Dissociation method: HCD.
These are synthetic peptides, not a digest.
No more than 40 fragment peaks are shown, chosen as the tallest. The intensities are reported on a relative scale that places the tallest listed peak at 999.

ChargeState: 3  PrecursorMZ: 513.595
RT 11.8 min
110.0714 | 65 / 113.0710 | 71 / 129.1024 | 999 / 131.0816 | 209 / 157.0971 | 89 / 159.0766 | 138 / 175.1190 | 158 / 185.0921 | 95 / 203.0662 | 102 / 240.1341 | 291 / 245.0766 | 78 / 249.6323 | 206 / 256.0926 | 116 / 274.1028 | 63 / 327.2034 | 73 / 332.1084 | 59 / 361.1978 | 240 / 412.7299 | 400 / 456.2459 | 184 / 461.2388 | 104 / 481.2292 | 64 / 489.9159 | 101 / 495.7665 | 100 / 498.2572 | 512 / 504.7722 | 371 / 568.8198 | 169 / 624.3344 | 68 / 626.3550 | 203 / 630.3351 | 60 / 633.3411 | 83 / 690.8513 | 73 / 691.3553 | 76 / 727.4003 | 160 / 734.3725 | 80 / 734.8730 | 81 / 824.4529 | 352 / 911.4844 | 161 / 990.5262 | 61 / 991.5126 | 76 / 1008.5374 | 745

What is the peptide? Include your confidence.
{"ASDEKPSPTKHWR": "secure"}

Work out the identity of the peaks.
- imm. H, 110.0714
- a2, 131.0816
- PS-CO internal, 157.0971
- b2, 159.0766
- y1, 175.1190
- PS internal, 185.0921
- SD internal, 203.0662
- DE internal, 245.0766
- y3++, 249.6323
- b3-H2O, 256.0926
- b3, 274.1028
- PTK internal, 327.2034
- SDE internal, 332.1084
- y2, 361.1978
- y6++, 412.7299
- y7++, 456.2459
- y3-NH3, 481.2292
- y12+++, 489.9159
- y8-H2O++, 495.7665
- y3, 498.2572
- y8++, 504.7722
- y9++, 568.8198
- y10-H2O++, 624.3344
- y4, 626.3550
- y10++, 633.3411
- y11++, 690.8513
- y11++ M+1, 691.3553
- y5, 727.4003
- y12++, 734.3725
- y12++ M+1, 734.8730
- y6, 824.4529
- y7, 911.4844
- y8-H2O, 990.5262
- y8-NH3, 991.5126
- y8, 1008.5374